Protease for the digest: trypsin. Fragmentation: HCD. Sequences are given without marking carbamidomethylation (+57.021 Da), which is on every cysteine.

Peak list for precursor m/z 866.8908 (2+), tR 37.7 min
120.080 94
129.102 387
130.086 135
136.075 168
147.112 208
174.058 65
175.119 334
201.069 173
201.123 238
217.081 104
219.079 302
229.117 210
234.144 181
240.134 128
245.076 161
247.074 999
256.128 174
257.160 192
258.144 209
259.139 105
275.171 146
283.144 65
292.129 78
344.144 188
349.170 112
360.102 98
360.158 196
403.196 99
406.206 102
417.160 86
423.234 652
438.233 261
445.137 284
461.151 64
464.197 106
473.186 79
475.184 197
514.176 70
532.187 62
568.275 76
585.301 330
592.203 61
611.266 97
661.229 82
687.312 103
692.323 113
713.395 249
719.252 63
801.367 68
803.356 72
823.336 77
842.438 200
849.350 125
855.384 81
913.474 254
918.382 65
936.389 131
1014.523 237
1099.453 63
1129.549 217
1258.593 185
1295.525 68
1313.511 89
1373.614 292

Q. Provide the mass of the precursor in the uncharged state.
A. The neutral mass is 1731.767 Da, from (m/z − 1.00728) × 2.

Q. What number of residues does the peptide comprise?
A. Number of residues: 14.

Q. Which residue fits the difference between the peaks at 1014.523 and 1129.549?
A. The distance between the peaks is 115.026, which fits the residue mass of aspartate (D), 115.027.

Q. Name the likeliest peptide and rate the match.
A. MDLDEDTAEKFYQK
Est. probability: 99%

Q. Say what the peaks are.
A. 120.08 = immonium F, 129.10 = y1-H2O, 130.09 = y1-NH3, 136.08 = immonium Y, 147.11 = y1, 201.12 = int(DL-CO), 217.08 = int(DT), 219.08 = a2, 229.12 = int(DL), 245.08 = int(DE), 247.07 = b2, 257.16 = y2-H2O, 258.14 = y2-NH3, 275.17 = y2, 292.13 = int(YQ), 344.14 = int(DLD), 360.10 = int(DED), 360.16 = b3, 417.16 = int(EDTA), 438.23 = y3, 461.15 = int(DEDT), 473.19 = int(DLDE), 475.18 = b4, 568.28 = y4-NH3, 585.30 = y4, 687.31 = y11++, 713.40 = y5, 719.25 = b6, 801.37 = y13++, 842.44 = y6, 913.47 = y7, 1014.52 = y8, 1129.55 = y9, 1258.59 = y10, 1373.61 = y11